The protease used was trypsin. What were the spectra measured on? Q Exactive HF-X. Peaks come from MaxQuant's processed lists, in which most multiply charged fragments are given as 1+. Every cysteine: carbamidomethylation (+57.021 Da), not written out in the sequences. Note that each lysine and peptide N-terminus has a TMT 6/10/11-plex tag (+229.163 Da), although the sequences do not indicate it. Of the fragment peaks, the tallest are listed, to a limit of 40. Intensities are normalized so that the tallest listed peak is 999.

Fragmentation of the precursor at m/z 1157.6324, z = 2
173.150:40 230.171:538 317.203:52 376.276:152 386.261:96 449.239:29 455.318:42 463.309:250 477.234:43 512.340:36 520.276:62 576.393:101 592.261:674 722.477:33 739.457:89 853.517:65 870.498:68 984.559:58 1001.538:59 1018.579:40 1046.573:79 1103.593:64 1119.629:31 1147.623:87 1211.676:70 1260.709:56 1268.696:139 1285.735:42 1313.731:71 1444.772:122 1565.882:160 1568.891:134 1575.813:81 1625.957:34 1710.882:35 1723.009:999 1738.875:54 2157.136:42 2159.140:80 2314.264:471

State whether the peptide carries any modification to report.
None to report.

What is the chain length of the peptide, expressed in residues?
The peptide has 14 residues.

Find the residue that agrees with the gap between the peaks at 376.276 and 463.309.
With a residue mass of 87.032, serine (S) matches the gap of 87.033.

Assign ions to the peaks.
1723.009 -> y11 | 592.261 -> b3 | 230.171 -> tag ion | 2314.264 -> p | 463.309 -> y2 | 376.276 -> y1 | 1268.696 -> y9 | 1444.772 -> b9 | 576.393 -> y3 | 739.457 -> y4 | 1575.813 -> b10 | 1046.573 -> b5 | 1313.731 -> b8 | 1211.676 -> y8 | 870.498 -> y5 | 853.517 -> internal PKGPLM | 1103.593 -> b6 | 1001.538 -> y6 | 1738.875 -> b11 | 317.203 -> b1 | 477.234 -> b2 | 1285.735 -> a8 | 455.318 -> internal PK | 1018.579 -> a5 | 512.340 -> internal PKG | 1710.882 -> a11 | 1625.957 -> y10 | 722.477 -> internal PKGPL | 449.239 -> a2

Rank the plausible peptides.
  SCDPKGPLMMYISK	firm

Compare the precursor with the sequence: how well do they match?
The theoretical m/z is 1157.6325, which gives an error of 0.0 ppm.

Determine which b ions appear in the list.
b1, b2, b3, b5, b6, b8, b9, b10 and b11.

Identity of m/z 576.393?
You are looking at y3 at m/z 576.393, which corresponds to the last 3 residues (ISK), charge 1+.

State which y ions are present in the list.
y1, y2, y3, y4, y5, y6, y8, y9, y10 and y11.